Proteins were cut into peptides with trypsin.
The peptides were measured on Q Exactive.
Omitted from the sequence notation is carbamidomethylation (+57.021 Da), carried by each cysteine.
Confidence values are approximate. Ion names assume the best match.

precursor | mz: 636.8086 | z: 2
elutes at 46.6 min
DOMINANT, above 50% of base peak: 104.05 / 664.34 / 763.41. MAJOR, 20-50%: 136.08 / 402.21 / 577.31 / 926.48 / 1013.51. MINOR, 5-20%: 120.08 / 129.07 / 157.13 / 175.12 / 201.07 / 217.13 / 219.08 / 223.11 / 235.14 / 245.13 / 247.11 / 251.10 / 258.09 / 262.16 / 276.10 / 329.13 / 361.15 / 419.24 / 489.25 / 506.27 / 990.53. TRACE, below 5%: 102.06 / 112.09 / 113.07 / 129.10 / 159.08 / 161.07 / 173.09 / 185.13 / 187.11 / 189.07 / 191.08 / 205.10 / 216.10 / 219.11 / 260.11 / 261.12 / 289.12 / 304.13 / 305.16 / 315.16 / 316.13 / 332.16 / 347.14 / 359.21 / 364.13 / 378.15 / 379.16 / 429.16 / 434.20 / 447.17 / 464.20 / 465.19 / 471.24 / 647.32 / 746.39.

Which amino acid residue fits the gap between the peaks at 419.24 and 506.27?
The observed gap, 87.03, agrees with the residue mass of serine (S), 87.03.

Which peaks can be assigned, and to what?
ion	m/z
y(1) +R	175.12
y(3) +PF	419.24
y(4) +S	506.27
y(5) +A	577.31
y(6) +S	664.34
y(7) +V	763.41
y(8) +Y	926.48
y(9) +S	1013.51
b(2) +AG	129.07
b(3) +M	260.11
b(4) +S	347.14
y(2)-NH3	305.16
y(3)-NH3	402.21
y(4)-NH3	489.25
y(6)-NH3	647.32
y(7)-NH3	746.39
b(4)-H2O	329.13
int SA	159.08
int GM-CO	161.07
int VS	187.11
int GM	189.07
int MS-CO	191.08
int MS-H2O	201.07
int PF-CO	217.13
int MS	219.08
int SY-CO	223.11
int PF	245.13
int SY	251.10
int GMS-H2O	258.09
int GMS	276.10
int SPF	332.16
imm. M	104.05
imm. R-NH3	112.09
imm. F	120.08
imm. Y	136.08

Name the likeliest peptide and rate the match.
1) AGMSYVSASPFR	0.99

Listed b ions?
b2, b3 and b4.